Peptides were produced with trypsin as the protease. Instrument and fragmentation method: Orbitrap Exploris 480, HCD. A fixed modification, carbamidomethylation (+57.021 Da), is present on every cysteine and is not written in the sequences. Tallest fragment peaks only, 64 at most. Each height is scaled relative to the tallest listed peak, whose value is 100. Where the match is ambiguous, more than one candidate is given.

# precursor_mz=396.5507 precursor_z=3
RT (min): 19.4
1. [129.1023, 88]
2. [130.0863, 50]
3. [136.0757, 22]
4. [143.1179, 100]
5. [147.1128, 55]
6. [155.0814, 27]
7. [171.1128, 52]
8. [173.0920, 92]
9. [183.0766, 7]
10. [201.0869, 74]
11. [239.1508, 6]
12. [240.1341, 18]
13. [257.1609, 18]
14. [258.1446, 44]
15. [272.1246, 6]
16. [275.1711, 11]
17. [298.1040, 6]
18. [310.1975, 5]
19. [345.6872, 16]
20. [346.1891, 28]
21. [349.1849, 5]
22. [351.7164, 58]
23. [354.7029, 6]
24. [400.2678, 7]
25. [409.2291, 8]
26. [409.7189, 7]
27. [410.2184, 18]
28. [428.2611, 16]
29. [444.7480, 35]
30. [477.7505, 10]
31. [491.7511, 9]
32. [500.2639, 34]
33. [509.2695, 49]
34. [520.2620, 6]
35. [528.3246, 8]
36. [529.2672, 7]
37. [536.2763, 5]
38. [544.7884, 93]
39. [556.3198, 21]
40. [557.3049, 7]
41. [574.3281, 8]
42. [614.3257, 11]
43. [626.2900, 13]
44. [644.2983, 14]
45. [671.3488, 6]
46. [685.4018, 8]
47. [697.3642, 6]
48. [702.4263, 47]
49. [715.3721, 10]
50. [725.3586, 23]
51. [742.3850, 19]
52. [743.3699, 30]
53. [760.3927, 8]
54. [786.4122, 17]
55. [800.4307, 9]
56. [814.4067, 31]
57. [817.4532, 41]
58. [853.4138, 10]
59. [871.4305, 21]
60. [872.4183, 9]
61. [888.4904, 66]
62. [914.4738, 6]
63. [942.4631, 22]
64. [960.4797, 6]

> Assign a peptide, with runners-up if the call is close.
#1 VAEADTRAVQK, very strong, 99%

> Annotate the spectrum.
y(1)-H2O at 129.1023, y(1)-NH3 at 130.0863, a(2) at 143.1179, y(1) at 147.1128, b(2) at 171.1128, AE-CO internal at 173.0920, AE-H2O internal at 183.0766, AE internal at 201.0869, y(2)-H2O at 257.1609, y(2)-NH3 at 258.1446, AEA internal at 272.1246, y(2) at 275.1711, y(6) 2+ at 351.7164, y(7) 2+ at 409.2291, TRAV internal at 428.2611, y(8) 2+ at 444.7480, y(9)-H2O 2+ at 500.2639, y(9) 2+ at 509.2695, y(10)-NH3 2+ at 536.2763, y(10) 2+ at 544.7884, y(6)-NH3 at 685.4018, y(6) at 702.4263, a(7) at 715.3721, b(7)-H2O at 725.3586, b(7) at 743.3699, a(8) at 786.4122, y(7)-NH3 at 800.4307, b(8) at 814.4067, y(7) at 817.4532, y(8) at 888.4904